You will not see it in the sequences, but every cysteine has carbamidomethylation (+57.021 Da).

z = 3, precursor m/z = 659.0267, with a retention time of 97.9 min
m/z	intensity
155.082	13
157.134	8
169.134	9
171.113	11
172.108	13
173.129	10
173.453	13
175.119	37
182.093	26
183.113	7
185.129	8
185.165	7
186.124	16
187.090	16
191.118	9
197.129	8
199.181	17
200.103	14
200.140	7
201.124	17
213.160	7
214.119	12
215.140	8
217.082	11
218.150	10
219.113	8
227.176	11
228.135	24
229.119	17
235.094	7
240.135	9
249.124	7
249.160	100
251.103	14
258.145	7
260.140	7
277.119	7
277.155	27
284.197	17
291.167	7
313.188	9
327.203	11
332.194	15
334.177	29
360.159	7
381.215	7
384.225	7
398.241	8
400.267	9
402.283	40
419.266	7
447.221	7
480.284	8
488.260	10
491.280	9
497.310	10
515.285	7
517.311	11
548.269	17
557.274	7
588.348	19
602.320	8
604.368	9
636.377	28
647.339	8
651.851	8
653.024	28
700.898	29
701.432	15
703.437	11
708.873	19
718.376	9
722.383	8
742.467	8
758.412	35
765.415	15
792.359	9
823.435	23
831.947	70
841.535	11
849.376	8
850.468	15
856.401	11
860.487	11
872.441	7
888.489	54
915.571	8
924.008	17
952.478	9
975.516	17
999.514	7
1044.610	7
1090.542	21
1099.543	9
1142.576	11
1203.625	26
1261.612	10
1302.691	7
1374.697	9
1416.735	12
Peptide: QAIFDEARETILADVKR (0.99)
Mods: none
Formula: C86H143N25O28
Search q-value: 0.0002
Protein match: peptidylprolyl isomerase (HMPREF0397_1431, D5RDZ6)
Position in protein: 169-185
Species: Fusobacterium nucleatum
Observed mass: 1974.058 Da
Order taken from the database: A7-R8, T10-I11, V15-K16
Fragment annotation:
| m/z | ion |
|---|---|
| 172.108 | a2 |
| 175.119 | y1 |
| 182.093 | b2-H2O |
| 200.103 | b2 |
| 313.188 | b3 |
| 402.283 | y3 |
| 447.221 | int AIFD |
| 517.311 | y4 |
| 557.274 | b5-H2O |
| 588.348 | y5 |
| 636.377 | y11^2 |
| 653.024 | prec-H2O^3 |
| 700.898 | y12^2 |
| 701.432 | y6 |
| 758.412 | y13^2 |
| 823.435 | y14-NH3^2 |
| 831.947 | y14^2 |
| 888.489 | y15^2 |
| 915.571 | y8 |
| 924.008 | y16^2 |
| 1044.610 | y9 |

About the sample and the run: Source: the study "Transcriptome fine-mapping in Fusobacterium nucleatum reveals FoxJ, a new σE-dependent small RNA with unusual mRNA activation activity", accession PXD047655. In terms of species, the sample is from Fusobacterium nucleatum subsp. nucleatum ATCC 23726. Sample conditions: strain: ATCC 23726; material: cells; genome: NZ_CP028109.1. The proteins were cleaved with trypsin. Measured on Orbitrap Fusion (HCD).